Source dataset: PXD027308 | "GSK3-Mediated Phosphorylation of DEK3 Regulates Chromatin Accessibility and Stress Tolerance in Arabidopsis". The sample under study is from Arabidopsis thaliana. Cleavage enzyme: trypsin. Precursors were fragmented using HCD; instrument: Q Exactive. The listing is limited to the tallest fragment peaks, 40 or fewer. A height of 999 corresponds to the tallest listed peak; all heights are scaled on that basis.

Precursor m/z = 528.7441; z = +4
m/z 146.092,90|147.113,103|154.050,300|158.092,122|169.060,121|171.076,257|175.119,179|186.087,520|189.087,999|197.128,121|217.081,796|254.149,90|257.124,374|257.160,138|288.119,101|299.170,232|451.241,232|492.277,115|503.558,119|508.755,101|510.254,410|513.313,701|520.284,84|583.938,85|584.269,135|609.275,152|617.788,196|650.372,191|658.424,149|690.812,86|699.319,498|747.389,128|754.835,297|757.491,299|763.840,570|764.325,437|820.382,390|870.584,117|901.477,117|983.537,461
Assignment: SEAGQIEYW(diox)DHNHPQLR
Match confidence: probable
Precursor error: +0.8 ppm; Explained intensity: 67%; Bonds covered: 11 of 16; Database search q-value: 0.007; Precursor neutral mass: 2110.947 Da; Stretches of unproven order: S1-E2, G4-Q5, H11-N12, P14-L16
Fragment ions: a2 = 189.087 | b2 = 217.081 | y4 = 513.313 | y11²⁺ = 763.840 | int(GQ) = 186.087 | y10²⁺ = 699.319 | y12²⁺ = 820.382 | int(AGQ) = 257.124 | y11-H2O²⁺ = 754.835 | int(GQI) = 299.170 | y7²⁺ = 451.241 | y9²⁺ = 617.788 | y5 = 650.372 | y1 = 175.119 | y9-NH3²⁺ = 609.275 | y4²⁺ = 257.160 | y6-NH3 = 747.389 | y1-NH3 = 158.092 | y7 = 901.477 | b3 = 288.119 | y8²⁺ = 508.755 | y10-NH3²⁺ = 690.812